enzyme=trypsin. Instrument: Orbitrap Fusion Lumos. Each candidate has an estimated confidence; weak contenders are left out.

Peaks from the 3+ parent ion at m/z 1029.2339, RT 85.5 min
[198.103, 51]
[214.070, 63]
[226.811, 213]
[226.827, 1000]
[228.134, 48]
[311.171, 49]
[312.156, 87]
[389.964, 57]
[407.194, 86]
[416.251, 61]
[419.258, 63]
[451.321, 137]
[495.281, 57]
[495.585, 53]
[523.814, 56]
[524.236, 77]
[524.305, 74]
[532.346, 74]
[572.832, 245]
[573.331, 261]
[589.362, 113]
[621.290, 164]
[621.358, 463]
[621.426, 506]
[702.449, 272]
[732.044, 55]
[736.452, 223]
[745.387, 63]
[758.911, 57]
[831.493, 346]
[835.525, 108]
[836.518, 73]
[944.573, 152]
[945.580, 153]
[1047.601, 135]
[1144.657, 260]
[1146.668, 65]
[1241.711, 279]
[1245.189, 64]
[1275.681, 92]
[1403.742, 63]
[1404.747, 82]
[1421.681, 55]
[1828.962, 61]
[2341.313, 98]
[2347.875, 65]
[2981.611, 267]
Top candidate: [TMTpro]-NLGIELTDDQLNITPPPDVN[Deamidated]GLK[TMTpro]
Est. probability: 99%
Monoisotopic mass: 3084.6840 Da; Error: -1.3 ppm; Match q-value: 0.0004; Measured neutral mass: 3084.680 Da
Peak identities: 621.43 [y(3)], 621.36 [y(9)++], 831.49 [b(5)], 1241.71 [y(9)], 702.45 [b(4)], 573.33 [y(8)++ isotope], 1144.66 [y(8)], 572.83 [y(8)++], 736.45 [y(4)], 621.29 [int(PPPDVN[Deamidated])], 945.58 [b(6) isotope], 944.57 [b(6)], 451.32 [y(1)], 1047.60 [y(7)], 589.36 [b(3)], 835.53 [y(5)], 1275.68 [b(9)], 312.16 [int(PDV)], 407.19 [int(PPPD)], 1404.75 [b(10) isotope], 524.24 [int(PPDVN[Deamidated])], 532.35 [b(2)], 524.31 [y(7)++], 419.26 [b(1)], 1403.74 [b(10)], 228.13 [int(LN)]